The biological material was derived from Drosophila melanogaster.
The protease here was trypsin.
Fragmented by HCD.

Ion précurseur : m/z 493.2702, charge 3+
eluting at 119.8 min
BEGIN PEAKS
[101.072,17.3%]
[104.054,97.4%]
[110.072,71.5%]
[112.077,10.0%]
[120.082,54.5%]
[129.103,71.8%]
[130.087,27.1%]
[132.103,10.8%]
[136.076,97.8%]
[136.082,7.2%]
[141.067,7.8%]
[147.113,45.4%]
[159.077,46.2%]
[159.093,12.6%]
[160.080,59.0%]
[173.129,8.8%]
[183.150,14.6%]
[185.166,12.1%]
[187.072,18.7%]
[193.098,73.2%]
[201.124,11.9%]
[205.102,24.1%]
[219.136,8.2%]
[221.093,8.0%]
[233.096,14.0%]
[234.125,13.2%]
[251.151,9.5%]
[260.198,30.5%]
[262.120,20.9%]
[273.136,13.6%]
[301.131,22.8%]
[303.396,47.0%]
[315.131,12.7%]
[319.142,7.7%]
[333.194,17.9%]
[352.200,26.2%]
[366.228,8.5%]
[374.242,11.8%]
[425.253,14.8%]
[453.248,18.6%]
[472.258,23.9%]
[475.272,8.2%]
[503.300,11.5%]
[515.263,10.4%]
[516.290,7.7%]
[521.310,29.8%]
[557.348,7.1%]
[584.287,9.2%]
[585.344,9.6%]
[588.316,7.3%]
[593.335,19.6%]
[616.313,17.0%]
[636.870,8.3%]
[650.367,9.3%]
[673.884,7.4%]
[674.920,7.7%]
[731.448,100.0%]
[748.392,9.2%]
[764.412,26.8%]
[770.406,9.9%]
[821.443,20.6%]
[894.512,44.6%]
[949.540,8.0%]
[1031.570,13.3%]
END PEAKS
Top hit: MTTLHYPLFNIK
Certainty: 99%
Alternatives: none in contention
Elemental formula: C70H108N16O17S
Monoisotopic mass: 1476.7799 Da
Error: +6.0 ppm
Matched intensity: 62%
Protein match: Lon protease homolog, mitochondrial (Lon, Q7KUT2)
Location: 201-212
Organism: Drosophila melanogaster
Precursor neutral mass: 1476.789 Da
Order not shown by the fragments: T3-L4, P7-L8
What each peak is:
* 104.05 = Imm-M
* 110.07 = Imm-H
* 120.08 = Imm-F
* 129.10 = y1-H2O
* 130.09 = y1-NH3
* 136.08 = Imm-Y
* 147.11 = y1
* 205.10 = a2
* 233.10 = b2
* 234.13 = int. FN-CO
* 251.15 = int. LH
* 260.20 = y2
* 262.12 = int. FN
* 273.14 = int. HY-CO
* 301.13 = int. HY
* 352.20 = int. TLH
* 366.23 = y6++
* 374.24 = y3
* 453.25 = int. TTLH
* 472.26 = int. PLFN
* 503.30 = y4-H2O
* 515.26 = int. TLHY
* 516.29 = y8++
* 521.31 = y4
* 584.29 = b5
* 585.34 = int. PLFNI
* 673.88 = y11++
* 731.45 = y6
* 894.51 = y7
* 1031.57 = y8